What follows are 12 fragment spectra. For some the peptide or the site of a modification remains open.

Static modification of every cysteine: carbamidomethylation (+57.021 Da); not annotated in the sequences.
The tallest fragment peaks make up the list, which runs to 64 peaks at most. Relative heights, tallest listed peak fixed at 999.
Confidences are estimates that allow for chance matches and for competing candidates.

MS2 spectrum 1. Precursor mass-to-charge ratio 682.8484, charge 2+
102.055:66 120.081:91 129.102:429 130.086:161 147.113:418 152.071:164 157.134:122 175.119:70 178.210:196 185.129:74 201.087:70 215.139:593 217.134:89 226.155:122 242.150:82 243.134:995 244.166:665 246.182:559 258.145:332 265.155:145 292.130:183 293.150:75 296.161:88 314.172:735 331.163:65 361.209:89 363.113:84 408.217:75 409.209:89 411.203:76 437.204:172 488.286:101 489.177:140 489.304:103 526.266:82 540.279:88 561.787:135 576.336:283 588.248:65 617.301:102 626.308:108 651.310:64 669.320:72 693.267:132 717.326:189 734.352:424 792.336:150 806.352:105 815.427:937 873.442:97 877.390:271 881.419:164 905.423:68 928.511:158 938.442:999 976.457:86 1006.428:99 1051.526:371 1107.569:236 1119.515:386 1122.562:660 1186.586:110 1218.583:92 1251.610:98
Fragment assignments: -
First choice: unidentified

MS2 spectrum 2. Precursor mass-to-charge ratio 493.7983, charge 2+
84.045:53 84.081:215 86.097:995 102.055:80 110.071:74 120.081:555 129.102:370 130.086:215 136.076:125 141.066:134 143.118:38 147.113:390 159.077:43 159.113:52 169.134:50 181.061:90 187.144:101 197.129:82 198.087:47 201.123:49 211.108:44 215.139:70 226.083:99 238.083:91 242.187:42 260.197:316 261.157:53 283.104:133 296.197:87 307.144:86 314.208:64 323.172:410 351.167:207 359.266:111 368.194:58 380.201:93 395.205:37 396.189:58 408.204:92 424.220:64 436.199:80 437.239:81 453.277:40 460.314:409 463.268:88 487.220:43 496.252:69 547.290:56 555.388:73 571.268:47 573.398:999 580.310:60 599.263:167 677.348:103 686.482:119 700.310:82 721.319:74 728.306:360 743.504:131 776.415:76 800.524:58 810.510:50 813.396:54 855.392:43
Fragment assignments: 147.113 (y1), 260.197 (y2), 460.314 (y4), 573.398 (y5), 686.482 (y6), 129.102 (y1-H2O), 130.086 (y1-NH3), 242.187 (y2-H2O), 555.388 (y5-H2O), 296.197 (int LLS-H2O), 314.208 (int LLS), 84.045 (imm. E-H2O), 84.081 (imm. K-NH3), 86.097 (imm. L/I), 102.055 (imm. E)
First choice: [Acetyl]-QEILLSLK via the M+1 peak (confidence 0.75); or [Acetyl]-Q[Deamidated]EILLSLK (confidence 0.10)

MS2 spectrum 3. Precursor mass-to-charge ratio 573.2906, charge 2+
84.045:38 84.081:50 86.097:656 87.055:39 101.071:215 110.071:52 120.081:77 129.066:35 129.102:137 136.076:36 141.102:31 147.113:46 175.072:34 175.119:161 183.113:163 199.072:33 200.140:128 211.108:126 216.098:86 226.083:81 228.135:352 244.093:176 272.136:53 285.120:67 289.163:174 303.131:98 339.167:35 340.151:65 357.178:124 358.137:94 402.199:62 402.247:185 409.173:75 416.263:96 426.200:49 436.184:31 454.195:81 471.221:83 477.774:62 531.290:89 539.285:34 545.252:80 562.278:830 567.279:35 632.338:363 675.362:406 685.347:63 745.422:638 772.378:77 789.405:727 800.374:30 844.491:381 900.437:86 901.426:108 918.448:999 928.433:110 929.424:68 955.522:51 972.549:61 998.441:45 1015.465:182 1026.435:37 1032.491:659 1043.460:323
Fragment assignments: 175.119 (y1), 289.163 (y2), 402.247 (y3), 562.278 (y4), 675.362 (y5), 789.405 (y6), 918.448 (y7), 1032.491 (y8), 228.135 (b2), 357.178 (b3), 471.221 (b4), 272.136 (y2-NH3), 545.252 (y4-NH3), 772.378 (y6-NH3), 900.437 (y7-H2O), 901.426 (y7-NH3), 1015.465 (y8-NH3), 211.108 (b2-NH3), 339.167 (b3-H2O), 340.151 (b3-NH3), 454.195 (b4-NH3), 567.279 (b5-NH3), 200.140 (a2), 216.098 (int NE-CO), 226.083 (int NE-H2O), 244.093 (int NE), 358.137 (int NEN), 84.045 (imm. E-H2O), 86.097 (imm. L/I), 87.055 (imm. N)
First choice: INENICINR (confidence 0.99)
Explained intensity: 65%

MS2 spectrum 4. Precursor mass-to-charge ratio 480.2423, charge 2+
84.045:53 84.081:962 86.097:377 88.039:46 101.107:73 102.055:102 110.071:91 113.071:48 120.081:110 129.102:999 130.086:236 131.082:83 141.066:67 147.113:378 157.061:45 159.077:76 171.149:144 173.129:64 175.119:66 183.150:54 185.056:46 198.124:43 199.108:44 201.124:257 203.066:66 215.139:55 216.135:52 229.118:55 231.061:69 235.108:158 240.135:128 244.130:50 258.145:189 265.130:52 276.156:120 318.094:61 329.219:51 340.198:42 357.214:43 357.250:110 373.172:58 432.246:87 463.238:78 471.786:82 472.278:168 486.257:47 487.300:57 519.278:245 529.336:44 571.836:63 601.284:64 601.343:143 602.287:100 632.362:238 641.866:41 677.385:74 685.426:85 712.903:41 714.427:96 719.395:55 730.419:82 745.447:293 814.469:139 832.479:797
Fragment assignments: 357.250 (y3), 472.278 (y4), 201.124 (b2), 258.145 (b3), 373.172 (b4), 240.135 (b3-H2O), 173.129 (a2), 84.081 (imm. K-NH3), 86.097 (imm. L/I), 101.107 (imm. K)
First choice: SIGN[Deamidated]NN[Deamidated]PKI via the M+1 peak (confidence 0.35); or SIGN[Deamidated]N[Deamidated]N[Deamidated]PKI (confidence 0.30); or SIGNN[Deamidated]N[Deamidated]PKI via the M+1 peak (confidence 0.20)

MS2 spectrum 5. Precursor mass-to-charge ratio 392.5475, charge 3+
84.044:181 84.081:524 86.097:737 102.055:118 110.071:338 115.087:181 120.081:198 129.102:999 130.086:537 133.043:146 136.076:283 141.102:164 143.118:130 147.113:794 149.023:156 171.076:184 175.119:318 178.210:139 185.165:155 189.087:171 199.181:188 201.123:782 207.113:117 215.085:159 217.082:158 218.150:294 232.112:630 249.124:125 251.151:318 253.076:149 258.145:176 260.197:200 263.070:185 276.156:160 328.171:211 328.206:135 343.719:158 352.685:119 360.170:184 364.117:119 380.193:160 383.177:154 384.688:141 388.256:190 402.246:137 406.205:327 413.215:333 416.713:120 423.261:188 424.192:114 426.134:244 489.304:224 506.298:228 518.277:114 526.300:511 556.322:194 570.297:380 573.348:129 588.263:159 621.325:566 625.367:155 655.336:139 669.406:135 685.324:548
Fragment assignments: -
First choice: unassigned

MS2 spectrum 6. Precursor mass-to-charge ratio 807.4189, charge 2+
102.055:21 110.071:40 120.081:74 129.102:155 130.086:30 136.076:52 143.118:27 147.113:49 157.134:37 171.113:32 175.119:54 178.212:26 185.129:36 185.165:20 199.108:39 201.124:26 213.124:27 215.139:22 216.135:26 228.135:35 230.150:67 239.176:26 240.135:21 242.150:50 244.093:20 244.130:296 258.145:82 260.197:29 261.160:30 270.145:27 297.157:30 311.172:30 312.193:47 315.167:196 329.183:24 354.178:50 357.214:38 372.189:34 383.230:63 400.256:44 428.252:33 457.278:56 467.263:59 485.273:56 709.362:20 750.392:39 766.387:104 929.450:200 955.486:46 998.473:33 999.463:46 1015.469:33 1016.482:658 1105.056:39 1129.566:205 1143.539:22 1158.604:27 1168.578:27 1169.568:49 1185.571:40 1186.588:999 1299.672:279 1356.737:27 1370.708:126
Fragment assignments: -
First choice: unidentified

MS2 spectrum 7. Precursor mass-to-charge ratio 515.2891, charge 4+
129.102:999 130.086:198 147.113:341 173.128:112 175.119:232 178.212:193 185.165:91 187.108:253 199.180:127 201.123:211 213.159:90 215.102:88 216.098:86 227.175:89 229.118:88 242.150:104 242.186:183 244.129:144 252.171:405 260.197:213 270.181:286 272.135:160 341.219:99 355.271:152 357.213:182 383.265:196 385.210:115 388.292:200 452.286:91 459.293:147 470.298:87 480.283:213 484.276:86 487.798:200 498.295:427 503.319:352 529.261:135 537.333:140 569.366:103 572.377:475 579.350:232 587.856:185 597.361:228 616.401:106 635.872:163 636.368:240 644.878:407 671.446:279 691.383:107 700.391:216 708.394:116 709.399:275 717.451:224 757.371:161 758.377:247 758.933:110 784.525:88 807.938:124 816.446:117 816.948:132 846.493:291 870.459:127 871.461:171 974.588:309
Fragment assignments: -
First choice: unidentified

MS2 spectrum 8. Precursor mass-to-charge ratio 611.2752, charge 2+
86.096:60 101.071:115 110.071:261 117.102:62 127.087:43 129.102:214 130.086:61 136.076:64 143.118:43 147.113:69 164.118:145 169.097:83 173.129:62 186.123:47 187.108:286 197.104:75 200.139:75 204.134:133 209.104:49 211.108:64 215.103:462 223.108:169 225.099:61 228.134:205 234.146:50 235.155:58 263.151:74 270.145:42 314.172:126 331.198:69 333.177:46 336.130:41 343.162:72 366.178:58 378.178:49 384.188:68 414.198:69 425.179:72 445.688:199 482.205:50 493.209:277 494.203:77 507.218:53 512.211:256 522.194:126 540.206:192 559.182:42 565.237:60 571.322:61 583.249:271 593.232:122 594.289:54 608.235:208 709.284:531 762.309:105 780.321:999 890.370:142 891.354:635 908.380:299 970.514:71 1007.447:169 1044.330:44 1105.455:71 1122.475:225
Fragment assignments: -
First choice: no peptide assigned

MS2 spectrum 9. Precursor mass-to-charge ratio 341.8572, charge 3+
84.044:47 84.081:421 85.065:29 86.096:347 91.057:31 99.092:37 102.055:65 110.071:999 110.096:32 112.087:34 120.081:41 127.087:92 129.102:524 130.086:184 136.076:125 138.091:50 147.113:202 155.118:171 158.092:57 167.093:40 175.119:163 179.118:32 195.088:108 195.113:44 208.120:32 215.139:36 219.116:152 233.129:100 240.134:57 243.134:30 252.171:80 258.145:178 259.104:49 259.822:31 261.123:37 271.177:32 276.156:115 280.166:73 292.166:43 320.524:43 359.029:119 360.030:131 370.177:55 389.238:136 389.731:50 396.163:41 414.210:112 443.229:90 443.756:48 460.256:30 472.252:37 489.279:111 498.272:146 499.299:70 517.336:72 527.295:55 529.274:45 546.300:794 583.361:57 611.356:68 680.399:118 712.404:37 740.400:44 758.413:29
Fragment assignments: 147.113 (y1), 276.156 (y2), 389.238 (y3), 517.336 (y4), 680.399 (y5), 195.113 (b2), 129.102 (y1-H2O), 130.086 (y1-NH3), 258.145 (y2-H2O), 84.044 (imm. E-H2O), 84.081 (imm. K-NH3), 86.096 (imm. L/I), 102.055 (imm. E), 136.076 (imm. Y)
First choice: PPM[Oxidation]YKIEK via the M+2 peak (confidence 0.90)
Explained intensity: 35%

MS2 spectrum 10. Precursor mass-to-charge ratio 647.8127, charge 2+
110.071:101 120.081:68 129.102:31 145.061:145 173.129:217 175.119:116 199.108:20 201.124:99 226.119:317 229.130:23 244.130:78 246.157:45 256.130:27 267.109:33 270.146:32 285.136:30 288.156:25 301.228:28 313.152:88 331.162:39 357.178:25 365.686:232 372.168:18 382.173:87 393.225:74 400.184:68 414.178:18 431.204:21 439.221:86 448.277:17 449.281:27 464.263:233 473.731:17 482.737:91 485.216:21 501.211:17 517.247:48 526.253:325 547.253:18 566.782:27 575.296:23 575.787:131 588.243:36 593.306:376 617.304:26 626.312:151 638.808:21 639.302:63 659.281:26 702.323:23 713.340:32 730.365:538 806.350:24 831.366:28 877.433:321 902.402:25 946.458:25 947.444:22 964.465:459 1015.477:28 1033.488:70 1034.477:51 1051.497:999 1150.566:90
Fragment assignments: 175.119 (y1), 246.157 (y2), 393.225 (y3), 464.263 (y4), 593.306 (y5), 730.365 (y6), 365.686 (y6++), 877.433 (y7), 439.221 (y7++), 964.465 (y8), 482.737 (y8++), 1051.497 (y9), 526.253 (y9++), 1150.566 (y10), 575.787 (y10++), 229.130 (y2-NH3), 575.296 (y5-H2O), 713.340 (y6-NH3), 946.458 (y8-H2O), 947.444 (y8-NH3), 473.731 (y8-H2O++), 1033.488 (y9-H2O), 1034.477 (y9-NH3), 517.247 (y9-H2O++), 566.782 (y10-H2O++), 638.808 (p-NH3++), 267.109 (int HE), 285.136 (int FH), 372.168 (int SFH), 414.178 (int FHE), 485.216 (int FHEA), 501.211 (int SFHE), 110.071 (imm. H), 120.081 (imm. F), 639.302 (p-NH3++ isotope)
First choice: [Acetyl]-TVSSFHEAFAR via the M+1 peak (confidence 0.90)
Explained intensity: 73%

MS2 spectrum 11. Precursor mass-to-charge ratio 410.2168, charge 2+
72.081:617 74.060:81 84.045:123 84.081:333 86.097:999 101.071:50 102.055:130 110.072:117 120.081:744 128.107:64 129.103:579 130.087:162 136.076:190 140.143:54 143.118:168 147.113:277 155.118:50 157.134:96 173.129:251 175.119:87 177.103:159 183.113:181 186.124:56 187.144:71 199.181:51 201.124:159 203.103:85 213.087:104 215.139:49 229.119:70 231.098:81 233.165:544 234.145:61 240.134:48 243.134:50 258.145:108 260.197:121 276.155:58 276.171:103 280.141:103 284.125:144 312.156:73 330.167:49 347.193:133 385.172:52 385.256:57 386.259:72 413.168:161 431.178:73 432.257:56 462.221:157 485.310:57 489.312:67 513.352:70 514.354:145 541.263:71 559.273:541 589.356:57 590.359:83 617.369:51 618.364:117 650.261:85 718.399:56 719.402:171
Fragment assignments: -
First choice: not identified

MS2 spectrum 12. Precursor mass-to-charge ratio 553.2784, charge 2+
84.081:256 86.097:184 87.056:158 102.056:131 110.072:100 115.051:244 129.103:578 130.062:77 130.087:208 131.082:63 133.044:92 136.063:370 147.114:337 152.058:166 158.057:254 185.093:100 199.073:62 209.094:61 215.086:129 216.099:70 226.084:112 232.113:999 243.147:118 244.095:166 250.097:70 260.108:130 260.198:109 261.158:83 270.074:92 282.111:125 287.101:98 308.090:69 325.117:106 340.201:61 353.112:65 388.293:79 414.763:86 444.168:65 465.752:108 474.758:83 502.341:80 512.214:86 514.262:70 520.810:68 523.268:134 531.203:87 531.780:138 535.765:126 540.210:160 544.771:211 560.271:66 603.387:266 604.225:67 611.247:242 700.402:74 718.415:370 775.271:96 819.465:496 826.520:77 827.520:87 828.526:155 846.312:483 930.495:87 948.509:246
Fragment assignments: 147.114 (y1), 260.198 (y2), 388.293 (y3), 502.341 (y4), 603.387 (y5), 718.415 (y6), 819.465 (y7), 948.509 (y8), 474.758 (y8++), 129.103 (y1-H2O), 130.087 (y1-NH3), 700.402 (y6-H2O), 930.495 (y8-H2O), 465.752 (y8-H2O++), 84.081 (imm. K-NH3), 86.097 (imm. L/I), 87.056 (imm. N), 102.056 (imm. E)
First choice: [Acetyl]-NETDTNKIK via the M+1 peak (confidence 0.70); or [Acetyl]-N[Deamidated]ETDTNKIK (confidence 0.15)

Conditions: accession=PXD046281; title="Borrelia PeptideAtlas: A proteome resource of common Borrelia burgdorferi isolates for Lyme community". The sample was obtained from Borreliella burgdorferi. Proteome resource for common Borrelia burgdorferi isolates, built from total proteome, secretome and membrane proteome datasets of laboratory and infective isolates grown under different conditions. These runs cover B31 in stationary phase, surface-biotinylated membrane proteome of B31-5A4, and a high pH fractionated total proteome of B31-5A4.